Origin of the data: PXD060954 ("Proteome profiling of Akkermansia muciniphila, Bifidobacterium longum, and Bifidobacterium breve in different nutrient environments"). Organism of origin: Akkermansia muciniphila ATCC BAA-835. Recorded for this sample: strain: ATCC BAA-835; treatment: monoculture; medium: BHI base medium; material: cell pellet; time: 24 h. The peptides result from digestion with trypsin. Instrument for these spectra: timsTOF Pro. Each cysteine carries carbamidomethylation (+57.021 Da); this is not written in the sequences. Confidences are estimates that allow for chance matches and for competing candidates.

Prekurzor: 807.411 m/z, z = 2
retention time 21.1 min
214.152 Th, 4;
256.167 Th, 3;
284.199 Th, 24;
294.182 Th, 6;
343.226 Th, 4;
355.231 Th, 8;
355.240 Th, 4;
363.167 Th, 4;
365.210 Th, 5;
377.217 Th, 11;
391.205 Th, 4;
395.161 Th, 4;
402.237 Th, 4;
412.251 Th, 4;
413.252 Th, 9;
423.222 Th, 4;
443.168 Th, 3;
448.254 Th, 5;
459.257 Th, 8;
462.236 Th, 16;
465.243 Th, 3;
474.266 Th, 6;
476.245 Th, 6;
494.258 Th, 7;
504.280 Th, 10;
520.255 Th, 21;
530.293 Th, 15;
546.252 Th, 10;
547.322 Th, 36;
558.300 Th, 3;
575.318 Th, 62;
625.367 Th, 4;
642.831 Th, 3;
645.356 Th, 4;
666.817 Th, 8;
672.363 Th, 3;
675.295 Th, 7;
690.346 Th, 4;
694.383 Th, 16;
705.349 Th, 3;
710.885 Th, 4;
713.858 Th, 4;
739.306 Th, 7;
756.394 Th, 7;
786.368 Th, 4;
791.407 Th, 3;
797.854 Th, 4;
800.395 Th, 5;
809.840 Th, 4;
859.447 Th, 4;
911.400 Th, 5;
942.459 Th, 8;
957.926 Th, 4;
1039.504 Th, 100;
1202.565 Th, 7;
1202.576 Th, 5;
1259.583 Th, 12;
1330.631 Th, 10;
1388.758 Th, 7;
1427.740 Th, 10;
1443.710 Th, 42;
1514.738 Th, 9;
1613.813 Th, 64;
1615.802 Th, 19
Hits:
#1 VALAGYPADYVEAFK (99%)
Matched intensity: 64%
Bond coverage: 10 of 14
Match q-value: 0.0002
From protein: Methylmalonyl-CoA mutase (Amuc_1984, B2UNS9)
Residues: 643-657
Species: Akkermansia muciniphila
Observed mass: 1612.807 Da
Peptide ends: one end was not made by the enzyme
Order not shown by the fragments: A8-D9, Y10-V11, E12-A13, F14-K15
Interpreted peaks: 256.167 [internal-ALA] | 284.199 [b3] | 294.182 [y2] | 355.231 [b4] | 412.251 [b5] | 476.245 [y4-H2O] | 494.258 [y4] | 520.255 [y9++] | 546.252 [internal-PADYV] | 547.322 [a6] | 575.318 [b6] | 672.363 [b7] | 675.295 [internal-PADYVE] | 713.858 [y13-NH3++] | 756.394 [y6] | 942.459 [y8] | 1039.504 [y9] | 1202.576 [y10] | 1259.583 [y11] | 1330.631 [y12] | 1443.710 [y13] | 1514.738 [y14] | 1613.813 [precursor]